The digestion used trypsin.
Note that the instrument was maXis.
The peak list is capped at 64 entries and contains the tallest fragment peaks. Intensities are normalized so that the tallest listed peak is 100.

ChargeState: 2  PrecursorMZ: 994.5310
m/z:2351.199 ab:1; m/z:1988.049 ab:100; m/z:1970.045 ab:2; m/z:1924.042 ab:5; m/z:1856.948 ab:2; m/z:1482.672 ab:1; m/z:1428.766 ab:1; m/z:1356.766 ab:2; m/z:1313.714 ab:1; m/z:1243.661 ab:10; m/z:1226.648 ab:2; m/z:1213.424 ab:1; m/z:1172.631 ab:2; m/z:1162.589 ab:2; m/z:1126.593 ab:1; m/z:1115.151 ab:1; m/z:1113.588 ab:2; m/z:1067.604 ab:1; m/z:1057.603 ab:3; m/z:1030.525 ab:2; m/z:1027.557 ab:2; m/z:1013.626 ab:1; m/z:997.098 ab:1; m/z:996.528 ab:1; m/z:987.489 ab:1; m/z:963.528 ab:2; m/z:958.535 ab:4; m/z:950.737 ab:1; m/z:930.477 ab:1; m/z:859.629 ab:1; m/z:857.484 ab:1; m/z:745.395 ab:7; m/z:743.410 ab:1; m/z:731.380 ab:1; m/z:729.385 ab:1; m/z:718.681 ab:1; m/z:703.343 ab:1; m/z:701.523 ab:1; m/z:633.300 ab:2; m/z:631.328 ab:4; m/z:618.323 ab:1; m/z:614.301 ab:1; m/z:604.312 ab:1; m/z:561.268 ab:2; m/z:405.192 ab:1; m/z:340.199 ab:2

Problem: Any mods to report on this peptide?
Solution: Yes. The peptide carries the following: oxidation on M6.

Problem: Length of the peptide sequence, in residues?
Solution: 20 residues long.

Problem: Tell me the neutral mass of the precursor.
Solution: The value is 1987.047 Da, the product of (m/z − 1.00728) and 2.

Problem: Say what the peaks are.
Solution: y_3 340.199 | y_6 631.328 | y_8 857.484 | y_9 958.535 | y_10 1057.603 | y_11 1172.631 | y_12 1243.661 | y_13 1356.766 | b_6 561.268 | b_8 745.395 | b_11 1030.525 | b_19 1856.948 | b_7-H2O 614.301 | b_13-H2O 1226.648 | p 1988.049

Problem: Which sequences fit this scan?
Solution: VGLSGM[Oxidation]AIADVTLLSGFHAL, very high

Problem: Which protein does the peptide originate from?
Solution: Complement C4-A (C4A, P0C0L4), residues 1478 to 1497 (other genes whose proteins hold it: 1).

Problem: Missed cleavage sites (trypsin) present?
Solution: No missed sites.